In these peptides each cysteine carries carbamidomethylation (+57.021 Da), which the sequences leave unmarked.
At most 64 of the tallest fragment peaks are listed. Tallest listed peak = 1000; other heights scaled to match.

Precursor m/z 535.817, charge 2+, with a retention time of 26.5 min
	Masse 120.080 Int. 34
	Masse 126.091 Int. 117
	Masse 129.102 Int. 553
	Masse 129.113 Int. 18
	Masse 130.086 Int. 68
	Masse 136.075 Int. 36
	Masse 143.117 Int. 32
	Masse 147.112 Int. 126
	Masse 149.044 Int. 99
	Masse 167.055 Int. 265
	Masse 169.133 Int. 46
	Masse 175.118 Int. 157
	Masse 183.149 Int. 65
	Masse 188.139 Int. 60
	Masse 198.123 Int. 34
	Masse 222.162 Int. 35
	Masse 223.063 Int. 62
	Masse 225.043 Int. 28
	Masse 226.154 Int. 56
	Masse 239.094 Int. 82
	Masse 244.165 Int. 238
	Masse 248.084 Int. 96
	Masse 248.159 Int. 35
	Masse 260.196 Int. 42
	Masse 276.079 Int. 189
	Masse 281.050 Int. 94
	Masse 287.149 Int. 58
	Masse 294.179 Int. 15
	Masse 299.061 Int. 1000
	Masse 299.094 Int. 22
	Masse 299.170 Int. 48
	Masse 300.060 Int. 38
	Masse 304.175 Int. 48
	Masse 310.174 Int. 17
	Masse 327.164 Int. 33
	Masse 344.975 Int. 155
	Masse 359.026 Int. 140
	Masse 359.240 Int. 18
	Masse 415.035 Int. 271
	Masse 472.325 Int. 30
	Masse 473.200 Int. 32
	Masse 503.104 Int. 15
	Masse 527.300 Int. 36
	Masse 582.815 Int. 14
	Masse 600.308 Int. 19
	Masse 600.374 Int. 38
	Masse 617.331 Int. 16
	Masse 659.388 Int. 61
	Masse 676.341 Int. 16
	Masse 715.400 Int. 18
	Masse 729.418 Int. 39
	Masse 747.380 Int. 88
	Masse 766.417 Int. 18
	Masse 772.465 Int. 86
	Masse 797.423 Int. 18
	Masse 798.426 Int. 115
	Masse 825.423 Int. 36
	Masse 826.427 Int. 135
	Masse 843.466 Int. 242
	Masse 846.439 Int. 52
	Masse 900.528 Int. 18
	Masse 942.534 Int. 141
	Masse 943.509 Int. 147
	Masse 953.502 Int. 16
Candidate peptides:
1. KVNEQLALR, high
Mods: none; Elemental formula: C46H83N15O14; Calculated monoisotopic mass: 1069.6244 Da; Share of listed intensity explained: 15%; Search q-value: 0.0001; Protein: Centrosomal protein of 290 kDa (Cep290, Q6A078); Location: 143-151; Species: Mus musculus; Precursor neutral mass: 1069.619 Da; Stretches of unproven order: A7-L8
Peak identities: 129.11 (R immonium), 175.12 (y1), 359.24 (y3), 472.33 (y4), 527.30 (prec-17^2), 600.37 (y5), 729.42 (y6), 766.42 (b7-17), 826.43 (y7-17), 843.47 (y7), 942.53 (y8)

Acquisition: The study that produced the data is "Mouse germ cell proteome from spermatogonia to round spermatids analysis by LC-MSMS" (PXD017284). The analysed material came from Mus musculus. Proteins were cut into peptides with trypsin. Data were collected with HCD fragmentation on Q Exactive HF.